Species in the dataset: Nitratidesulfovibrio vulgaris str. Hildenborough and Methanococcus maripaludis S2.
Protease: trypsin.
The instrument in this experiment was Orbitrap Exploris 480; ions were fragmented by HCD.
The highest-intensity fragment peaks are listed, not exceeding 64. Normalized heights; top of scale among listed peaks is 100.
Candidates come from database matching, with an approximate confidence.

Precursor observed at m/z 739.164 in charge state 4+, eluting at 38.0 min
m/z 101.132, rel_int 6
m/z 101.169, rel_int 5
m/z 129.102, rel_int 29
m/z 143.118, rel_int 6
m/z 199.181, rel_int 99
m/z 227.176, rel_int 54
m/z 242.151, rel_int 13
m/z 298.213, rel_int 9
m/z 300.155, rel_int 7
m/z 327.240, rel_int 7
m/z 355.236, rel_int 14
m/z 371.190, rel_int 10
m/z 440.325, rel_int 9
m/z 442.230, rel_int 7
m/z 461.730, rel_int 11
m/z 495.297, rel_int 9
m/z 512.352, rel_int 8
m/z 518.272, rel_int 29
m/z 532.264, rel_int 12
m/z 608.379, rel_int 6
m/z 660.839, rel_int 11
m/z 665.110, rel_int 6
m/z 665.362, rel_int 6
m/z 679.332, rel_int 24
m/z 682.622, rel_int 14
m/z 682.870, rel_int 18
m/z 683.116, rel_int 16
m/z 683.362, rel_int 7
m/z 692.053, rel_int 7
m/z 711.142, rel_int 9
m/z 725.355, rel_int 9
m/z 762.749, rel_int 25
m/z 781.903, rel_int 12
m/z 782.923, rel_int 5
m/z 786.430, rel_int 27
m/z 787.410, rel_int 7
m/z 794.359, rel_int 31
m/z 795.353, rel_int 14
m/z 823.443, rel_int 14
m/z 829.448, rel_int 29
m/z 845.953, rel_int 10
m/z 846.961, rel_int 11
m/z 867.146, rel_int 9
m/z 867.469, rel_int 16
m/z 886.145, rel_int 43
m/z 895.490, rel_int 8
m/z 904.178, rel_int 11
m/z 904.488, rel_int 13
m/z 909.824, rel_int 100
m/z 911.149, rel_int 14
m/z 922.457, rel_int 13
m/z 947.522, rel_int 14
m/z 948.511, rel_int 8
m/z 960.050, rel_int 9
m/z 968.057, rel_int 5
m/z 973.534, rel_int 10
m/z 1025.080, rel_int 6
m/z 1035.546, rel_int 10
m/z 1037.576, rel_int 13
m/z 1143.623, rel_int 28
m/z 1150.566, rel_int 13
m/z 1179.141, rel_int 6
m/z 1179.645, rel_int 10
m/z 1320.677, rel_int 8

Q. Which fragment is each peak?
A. 199.181 = a2, 227.176 = b2, 242.151 = internal-LAG, 298.213 = b3, 300.155 = internal-GLE, 327.240 = a4, 355.236 = b4, 440.325 = internal-VVKL, 461.730 = y7(2+), 518.272 = y8(2+), 532.264 = y4, 660.839 = y11(2+), 679.332 = y5, 682.622 = y25(4+), 682.870 = y25(4+) M+1, 683.116 = y25(4+) M+2, 683.362 = y25(4+) M+3, 692.053 = y18(3+), 725.355 = y12(2+), 762.749 = y20(3+), 781.903 = y13(2+), 786.430 = y21(3+), 794.359 = y6, 829.448 = y22(3+), 845.953 = y14(2+), 867.146 = y23(3+), 886.145 = y24(3+), 895.490 = y15(2+), 909.824 = y25(3+), 922.457 = y7, 947.522 = y26(3+), 960.050 = b19(2+), 973.534 = y17(2+), 1035.546 = y8, 1037.576 = y18(2+), 1143.623 = y20(2+), 1150.566 = y9, 1179.141 = y21(2+), 1179.645 = y21(2+) M+1, 1320.677 = y11

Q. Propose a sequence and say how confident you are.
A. LLAGLEAPDKGVVKLEGIDLKDFGWNR (confident, 99%)